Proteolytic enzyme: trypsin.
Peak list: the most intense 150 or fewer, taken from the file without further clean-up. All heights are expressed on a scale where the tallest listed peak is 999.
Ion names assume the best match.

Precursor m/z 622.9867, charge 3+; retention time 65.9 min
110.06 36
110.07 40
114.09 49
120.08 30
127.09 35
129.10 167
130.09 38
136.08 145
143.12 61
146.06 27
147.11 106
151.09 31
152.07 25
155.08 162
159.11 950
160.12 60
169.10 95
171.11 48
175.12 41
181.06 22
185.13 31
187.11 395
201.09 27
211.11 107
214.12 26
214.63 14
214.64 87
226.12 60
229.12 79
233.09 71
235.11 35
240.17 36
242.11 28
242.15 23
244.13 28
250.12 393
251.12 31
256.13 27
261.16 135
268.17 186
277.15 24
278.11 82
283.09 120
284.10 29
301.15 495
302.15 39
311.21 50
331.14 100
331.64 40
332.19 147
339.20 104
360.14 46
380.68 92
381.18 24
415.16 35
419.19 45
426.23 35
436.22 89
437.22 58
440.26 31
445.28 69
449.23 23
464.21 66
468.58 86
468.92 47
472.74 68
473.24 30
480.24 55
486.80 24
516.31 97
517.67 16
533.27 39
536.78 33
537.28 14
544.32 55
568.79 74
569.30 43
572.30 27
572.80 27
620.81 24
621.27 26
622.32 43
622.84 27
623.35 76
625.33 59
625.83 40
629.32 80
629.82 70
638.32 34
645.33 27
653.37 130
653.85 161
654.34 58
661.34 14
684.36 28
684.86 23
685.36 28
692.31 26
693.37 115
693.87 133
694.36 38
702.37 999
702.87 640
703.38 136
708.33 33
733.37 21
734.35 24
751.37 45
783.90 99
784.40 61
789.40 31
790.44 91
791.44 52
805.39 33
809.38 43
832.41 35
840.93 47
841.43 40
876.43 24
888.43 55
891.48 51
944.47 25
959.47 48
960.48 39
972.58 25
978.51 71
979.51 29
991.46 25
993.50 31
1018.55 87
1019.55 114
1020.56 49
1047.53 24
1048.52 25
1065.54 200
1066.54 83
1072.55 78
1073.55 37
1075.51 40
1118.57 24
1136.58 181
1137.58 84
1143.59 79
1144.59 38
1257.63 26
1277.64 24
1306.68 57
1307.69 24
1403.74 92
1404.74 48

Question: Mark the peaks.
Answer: 127.09 -> internal-PG-28, 129.10 -> y1-18, 130.09 -> y1-17, 136.08 -> imm(Y), 143.12 -> internal-GL-28, 147.11 -> y1, 155.08 -> internal-PG, 159.11 -> a2, 160.12 -> a2 iso1, 169.10 -> b2-18, 171.11 -> internal-GL, 185.13 -> internal-LA, 187.11 -> b2, 214.12 -> internal-VN, 214.63 -> y4-17(2+), 235.11 -> internal-YA, 242.15 -> internal-GLA, 244.13 -> y2-17, 250.12 -> internal-NY-28, 251.12 -> internal-NY-28 iso1, 261.16 -> y2, 268.17 -> internal-PGL, 278.11 -> internal-NY, 301.15 -> b3, 302.15 -> b3 iso1, 332.19 -> y3, 339.20 -> internal-PGLA, 436.22 -> a4, 445.28 -> y4, 464.21 -> b4, 516.31 -> y5, 533.27 -> y10(2+), 568.79 -> y11(2+), 569.30 -> y11(2+) iso1, 625.33 -> y12(2+), 625.83 -> y12(2+) iso1, 645.33 -> y13-17(2+), 653.85 -> y13(2+), 654.34 -> y13(2+) iso1, 693.37 -> y14-18(2+), 693.87 -> y14-17(2+), 694.36 -> y14-17(2+) iso1, 702.37 -> y14(2+), 702.87 -> y14(2+) iso1, 703.38 -> y14(2+) iso2, 783.90 -> y15(2+), 784.40 -> y15(2+) iso1, 832.41 -> y16-17(2+), 840.93 -> y16(2+), 841.43 -> y16(2+) iso1, 978.51 -> y9, 979.51 -> y9 iso1, 1047.53 -> y10-18, 1048.52 -> y10-17, 1065.54 -> y10, 1066.54 -> y10 iso1, 1118.57 -> y11-18, 1136.58 -> y11, 1137.58 -> y11 iso1, 1306.68 -> y13, 1307.69 -> y13 iso1, 1403.74 -> y14, 1404.74 -> y14 iso1

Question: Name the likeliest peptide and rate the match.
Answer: SVNYPGLASNANYALANK
Estimated probability: 90%
Next best: none in contention

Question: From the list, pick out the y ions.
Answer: y1, y2, y3, y4, y5, y9, y10, y11, y12, y13, y14, y15 and y16.

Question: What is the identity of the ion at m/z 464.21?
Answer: Ion: b4. m/z: 464.21. Corresponds to the first 4 residues (SVNY), charge 1+.

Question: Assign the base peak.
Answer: m/z 702.37: y14(2+), the last 14 residues (PGLASNANYALANK), charge 2+.